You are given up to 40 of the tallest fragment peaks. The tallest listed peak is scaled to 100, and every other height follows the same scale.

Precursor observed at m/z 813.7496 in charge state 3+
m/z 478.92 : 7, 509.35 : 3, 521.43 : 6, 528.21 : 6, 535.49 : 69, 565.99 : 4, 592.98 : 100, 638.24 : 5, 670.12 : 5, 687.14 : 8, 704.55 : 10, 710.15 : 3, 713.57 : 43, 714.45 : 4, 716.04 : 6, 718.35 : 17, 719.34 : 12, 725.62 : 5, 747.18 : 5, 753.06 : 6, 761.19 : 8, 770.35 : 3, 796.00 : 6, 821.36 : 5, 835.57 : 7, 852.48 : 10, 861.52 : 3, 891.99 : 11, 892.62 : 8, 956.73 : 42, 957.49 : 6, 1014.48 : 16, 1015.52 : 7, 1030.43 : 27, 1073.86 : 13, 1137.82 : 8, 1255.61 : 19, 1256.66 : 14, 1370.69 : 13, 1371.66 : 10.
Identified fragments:
y4 528.21
y6 770.35
y8 1014.48
y11 1255.61
y12 1370.69
b6(2+) 478.92
b7(2+) 535.49
b8(2+) 592.98
b10(2+) 670.12
b11(2+) 713.57
b13(2+) 835.57
b14(2+) 891.99
b16(2+) 1030.43
b17(2+) 1073.86
b18(2+) 1137.82
b11-H2O(2+) 704.55
b12-H2O(2+) 753.06
b15(2+) or b6 956.73
y8 isotope 1015.52
y11 isotope 1256.66
y12 isotope 1371.66
Proposed peptides:
#1 (+229.16)-DRIDNLIDPGSPFLEFSQF (very strong, 99%)
Modifications: a TMT 6/10/11-plex tag on the N-terminus
Molecular formula: C109[13C]4H168N25[15N]O34
Monoisotopic mass: 2438.2321 Da
Mass error: -2.1 ppm
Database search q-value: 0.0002
Organism: Rattus norvegicus
Specificity: one end was not made by the enzyme
Order taken from the database: D1-L6, P9-G10, P12-F13

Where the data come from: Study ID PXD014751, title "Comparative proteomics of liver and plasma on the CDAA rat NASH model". Derived from Rattus norvegicus. Rats were fed a choline-deficient L-amino acid-defined (CDAA) diet with cholesterol to induce NASH or a choline-supplemented (CSAA) control diet, and liver and plasma were profiled by TMT proteomics at 12 weeks to find fibrosis-predictive plasma biomarkers. Healthy and diseased animals were distributed equally across TMT plexes, and the results were integrated with liver RNA-Seq and histology. Protease used: trypsin. MS instrument: Orbitrap Fusion Lumos | fragmentation: CID. Low-resolution MS/MS; allow 0.5 m/z on fragment masses.